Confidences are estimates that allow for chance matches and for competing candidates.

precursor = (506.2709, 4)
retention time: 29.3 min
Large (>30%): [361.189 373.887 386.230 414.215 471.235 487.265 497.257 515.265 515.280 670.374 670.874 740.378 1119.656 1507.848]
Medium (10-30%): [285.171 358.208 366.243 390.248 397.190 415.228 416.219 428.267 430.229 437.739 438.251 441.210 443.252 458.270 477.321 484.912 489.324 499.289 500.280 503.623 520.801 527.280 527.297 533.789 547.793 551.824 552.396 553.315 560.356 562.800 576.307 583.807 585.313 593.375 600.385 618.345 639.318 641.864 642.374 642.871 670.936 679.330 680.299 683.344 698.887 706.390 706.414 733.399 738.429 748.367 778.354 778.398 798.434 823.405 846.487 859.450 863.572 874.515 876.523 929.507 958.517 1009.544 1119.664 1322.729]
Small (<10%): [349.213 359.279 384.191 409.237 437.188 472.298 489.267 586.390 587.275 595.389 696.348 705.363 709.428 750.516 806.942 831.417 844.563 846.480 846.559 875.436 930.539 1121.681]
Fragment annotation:
b2: 285.171
y9+++: 373.887
b3-NH3: 397.190
b3: 414.215
int C[+57.0215]IR: 430.229
a4: 487.265
b4-H2O: 497.257
b4: 515.265
int PC[+57.0215]IR: 527.280
y9-NH3++: 551.824
y5: 593.375
y10++: 641.864
y11++: 670.374
b6: 683.344
b7: 740.378
b16-H2O++: 929.507
y9: 1119.656
y11-NH3: 1322.729
y13: 1507.848
Best hit: [+57.0215]-RAETPAGYPC[+57.0215]IRPIHVK [0.35]

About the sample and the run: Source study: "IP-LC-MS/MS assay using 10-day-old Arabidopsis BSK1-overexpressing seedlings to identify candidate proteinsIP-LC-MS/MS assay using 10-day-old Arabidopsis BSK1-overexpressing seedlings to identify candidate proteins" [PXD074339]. In terms of species, the sample is from Arabidopsis thaliana. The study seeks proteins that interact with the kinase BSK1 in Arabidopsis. Sample details: material: seedlings; time: 10 days; extract: anti-GFP immunoprecipitation. Protein cleavage by trypsin. Instrument: timsTOF Pro (fragmentation by CID).